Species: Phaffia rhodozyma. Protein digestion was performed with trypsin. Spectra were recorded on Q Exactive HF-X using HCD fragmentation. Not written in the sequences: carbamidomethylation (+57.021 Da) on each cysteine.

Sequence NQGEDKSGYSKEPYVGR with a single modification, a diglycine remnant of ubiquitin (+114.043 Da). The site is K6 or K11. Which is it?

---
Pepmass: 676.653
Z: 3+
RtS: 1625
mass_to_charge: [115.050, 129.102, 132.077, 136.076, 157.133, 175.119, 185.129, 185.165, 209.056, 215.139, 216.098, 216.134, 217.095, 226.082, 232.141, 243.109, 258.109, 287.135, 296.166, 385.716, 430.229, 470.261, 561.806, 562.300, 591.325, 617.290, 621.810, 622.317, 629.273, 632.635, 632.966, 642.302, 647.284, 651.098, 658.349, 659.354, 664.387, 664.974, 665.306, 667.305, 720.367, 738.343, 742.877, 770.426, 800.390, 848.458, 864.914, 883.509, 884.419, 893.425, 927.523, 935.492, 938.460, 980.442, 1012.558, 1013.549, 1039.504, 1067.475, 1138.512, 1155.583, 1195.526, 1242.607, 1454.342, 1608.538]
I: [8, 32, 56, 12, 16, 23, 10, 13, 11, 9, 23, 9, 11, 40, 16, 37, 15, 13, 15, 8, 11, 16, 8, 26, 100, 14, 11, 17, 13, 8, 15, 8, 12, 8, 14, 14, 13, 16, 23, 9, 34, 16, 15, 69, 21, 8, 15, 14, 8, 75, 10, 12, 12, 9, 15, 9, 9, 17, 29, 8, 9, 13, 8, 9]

K6 fits y_11 2+ at 621.810, y_8 at 935.492 and y_11 at 1242.607; the alternative, K11, fails to. NQGEDK[GG]SGYSKEPYVGR, with K6 as the site.

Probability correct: 0.99
Peaks accounted for: immonium Y (136.076), y_1 (175.119), b_2-NH3 (226.082), y_2 (232.141), b_2 (243.109), y_5 2+ (296.166), y_5 (591.325), y_11 2+ (621.810), y_6 (720.367), y_12 2+ (742.877), y_13 2+ (800.390), y_7 (848.458), y_14 2+ (864.914), y_15-H2O 2+ (884.419), y_15 2+ (893.425), y_8 (935.492), y_10 (1155.583), y_11 (1242.607)
Likely interfering peptide: SQASNQATEFDR, 2+, precursor 677.31. Ions: b_2 (216.098), b_3 (287.135), y_5 (667.305), y_6 (738.343), y_8 (980.442), y_9 (1067.475), y_10 (1138.512)